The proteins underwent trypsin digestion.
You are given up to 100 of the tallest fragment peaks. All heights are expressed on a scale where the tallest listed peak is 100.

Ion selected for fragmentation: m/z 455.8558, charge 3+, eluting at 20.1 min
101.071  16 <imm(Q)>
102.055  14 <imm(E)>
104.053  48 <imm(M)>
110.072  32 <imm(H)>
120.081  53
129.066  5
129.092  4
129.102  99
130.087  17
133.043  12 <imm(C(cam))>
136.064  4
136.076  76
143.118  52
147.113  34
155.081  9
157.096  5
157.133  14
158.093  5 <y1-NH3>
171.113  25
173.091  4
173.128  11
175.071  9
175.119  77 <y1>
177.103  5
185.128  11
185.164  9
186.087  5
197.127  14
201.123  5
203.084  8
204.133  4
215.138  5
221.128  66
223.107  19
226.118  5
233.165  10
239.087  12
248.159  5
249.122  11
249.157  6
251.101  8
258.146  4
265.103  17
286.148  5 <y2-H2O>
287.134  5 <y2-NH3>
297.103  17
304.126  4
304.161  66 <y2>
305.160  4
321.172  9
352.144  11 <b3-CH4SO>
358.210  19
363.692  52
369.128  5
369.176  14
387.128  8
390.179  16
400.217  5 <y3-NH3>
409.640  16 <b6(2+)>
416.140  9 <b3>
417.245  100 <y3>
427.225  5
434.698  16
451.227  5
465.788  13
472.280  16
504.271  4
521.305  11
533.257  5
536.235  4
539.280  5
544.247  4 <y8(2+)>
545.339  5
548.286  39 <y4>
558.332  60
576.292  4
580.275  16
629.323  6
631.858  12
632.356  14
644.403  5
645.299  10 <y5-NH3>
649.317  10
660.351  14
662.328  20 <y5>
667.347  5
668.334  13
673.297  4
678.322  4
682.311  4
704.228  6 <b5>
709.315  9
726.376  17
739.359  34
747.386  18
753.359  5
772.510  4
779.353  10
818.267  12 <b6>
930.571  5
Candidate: MM(ox)HC(cam)QNMLER
Certainty: 65%
Close rivals: M(ox)MHC(cam)QNMLER (35%)
Too few site-determining ions to place the modification firmly.